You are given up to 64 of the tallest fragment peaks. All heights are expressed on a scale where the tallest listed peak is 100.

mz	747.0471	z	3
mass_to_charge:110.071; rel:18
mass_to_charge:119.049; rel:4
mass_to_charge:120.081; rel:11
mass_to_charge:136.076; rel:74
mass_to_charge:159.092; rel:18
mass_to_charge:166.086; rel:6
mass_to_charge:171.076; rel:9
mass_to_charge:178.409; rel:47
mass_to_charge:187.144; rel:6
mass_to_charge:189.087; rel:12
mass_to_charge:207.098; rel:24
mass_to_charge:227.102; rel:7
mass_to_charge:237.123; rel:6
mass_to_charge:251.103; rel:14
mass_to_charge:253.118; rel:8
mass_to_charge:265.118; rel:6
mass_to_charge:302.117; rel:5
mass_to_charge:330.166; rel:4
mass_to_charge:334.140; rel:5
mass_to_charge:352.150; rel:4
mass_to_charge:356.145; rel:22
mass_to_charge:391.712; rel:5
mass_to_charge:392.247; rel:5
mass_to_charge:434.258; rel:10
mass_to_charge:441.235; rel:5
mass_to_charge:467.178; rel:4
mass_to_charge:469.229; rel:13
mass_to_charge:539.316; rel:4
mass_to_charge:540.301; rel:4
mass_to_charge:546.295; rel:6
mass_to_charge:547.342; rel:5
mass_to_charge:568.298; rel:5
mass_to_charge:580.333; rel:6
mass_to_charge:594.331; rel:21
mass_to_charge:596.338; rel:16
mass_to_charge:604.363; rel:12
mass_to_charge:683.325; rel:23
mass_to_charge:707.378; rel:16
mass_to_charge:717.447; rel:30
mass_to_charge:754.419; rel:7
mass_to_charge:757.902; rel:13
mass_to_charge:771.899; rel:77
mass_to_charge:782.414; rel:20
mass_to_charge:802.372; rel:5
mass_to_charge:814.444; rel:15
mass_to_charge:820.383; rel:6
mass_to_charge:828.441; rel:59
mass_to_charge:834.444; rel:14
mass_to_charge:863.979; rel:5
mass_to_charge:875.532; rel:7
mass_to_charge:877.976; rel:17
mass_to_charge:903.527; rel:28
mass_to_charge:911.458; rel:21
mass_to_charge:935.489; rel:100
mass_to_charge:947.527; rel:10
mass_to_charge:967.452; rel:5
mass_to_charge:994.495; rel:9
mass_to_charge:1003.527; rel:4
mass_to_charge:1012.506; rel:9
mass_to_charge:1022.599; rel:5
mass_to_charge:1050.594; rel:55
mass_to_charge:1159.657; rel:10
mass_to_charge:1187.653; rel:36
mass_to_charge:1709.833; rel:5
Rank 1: [TMTpro]-EIGLWFHPEELVDYTS, 0.99
Calculated mass: 2238.1169 Da
Mass error: +1.1 ppm
Intensity explained: 71%
Bond coverage: 13 of 15
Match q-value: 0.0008
Measured neutral mass: 2238.119 Da
Specificity: one end was not made by the enzyme
Residues the ladder does not order: P8-E9, T15-S16
Marked peaks: y2 207.10 | b1 434.26 | b2 547.34 | b3 604.36 | b4 717.45 | b5 903.53 | b6 1050.59 | b7 1187.65 | b7^2 594.33 | b9^2 707.38 | b10^2 771.90 | b11^2 828.44 | b12^2 877.98 | b13^2 935.49 | y2-H2O 189.09 | y3-H2O 352.15 | y4-H2O 467.18 | a5 875.53 | a6 1022.60 | a7 1159.66 | int(PE) 227.10 | int(YT-CO) 237.12 | int(YT) 265.12 | int(PEE) 356.15 | int(PEEL) 469.23 | int(PEELV) 568.30 | int(PEELVD) 683.33 | imm(H) 110.07 | imm(F) 120.08 | imm(Y) 136.08 | imm(W) 159.09

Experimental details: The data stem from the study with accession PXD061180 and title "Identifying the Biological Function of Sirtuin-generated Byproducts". Sample origin: Homo sapiens. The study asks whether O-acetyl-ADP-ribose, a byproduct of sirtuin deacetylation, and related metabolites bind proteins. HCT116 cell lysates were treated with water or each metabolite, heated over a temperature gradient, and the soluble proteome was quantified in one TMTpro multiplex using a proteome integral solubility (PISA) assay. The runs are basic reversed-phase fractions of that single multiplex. Conditions of this sample: strain: HCT116; material: cell lysate; extract: soluble fraction after 48-58 °C heat gradient; multiplexed treatments: water control, O-acetyl-ADP-ribose, ADP-ribose, nicotinamide, NAD, AMP (1 mM each). Digestion protease: trypsin. Instrument = Orbitrap Fusion Lumos; fragmentation = HCD.